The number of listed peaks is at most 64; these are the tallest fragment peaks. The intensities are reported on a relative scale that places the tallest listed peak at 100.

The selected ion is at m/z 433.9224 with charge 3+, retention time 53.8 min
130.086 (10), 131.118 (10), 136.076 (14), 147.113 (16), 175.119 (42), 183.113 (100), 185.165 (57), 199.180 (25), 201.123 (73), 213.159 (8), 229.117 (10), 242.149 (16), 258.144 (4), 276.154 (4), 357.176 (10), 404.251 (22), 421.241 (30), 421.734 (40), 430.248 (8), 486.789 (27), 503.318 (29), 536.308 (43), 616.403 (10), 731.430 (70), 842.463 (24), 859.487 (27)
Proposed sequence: EVVLQDIVKEK - firm, 99%
Mods: none; Calculated mass: 1298.7446 Da; Precursor mass error: +0.6 ppm; Cleavages seen: 9 of 10; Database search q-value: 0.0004; Stretches of unproven order: E1-V2
Assignments:
130.086 10 y1-NH3
131.118 10 ?
136.076 14 ?
147.113 16 y1
175.119 42 ?
183.113 100 ?
185.165 57 internal VL-CO
199.180 25 ?
201.123 73 a2
213.159 8 internal VL
229.117 10 b2
242.149 16 internal LQ
258.144 4 y2-H2O
276.154 4 y2
357.176 10 internal LQD
404.251 22 y3
421.241 30 y7-H2O^2
421.734 40 y7-NH3^2
430.248 8 y7^2
486.789 27 y8^2
503.318 29 y4
536.308 43 ?
616.403 10 y5
731.430 70 y6
842.463 24 y7-NH3
859.487 27 y7

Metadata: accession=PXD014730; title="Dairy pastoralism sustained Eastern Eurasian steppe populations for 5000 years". Sample details: organism: Homo sapiens (ancient); material: dental calculus; extract: demineralized, SP3 protein extraction. Enzyme used for proteolysis: trypsin. Instrument = Q Exactive.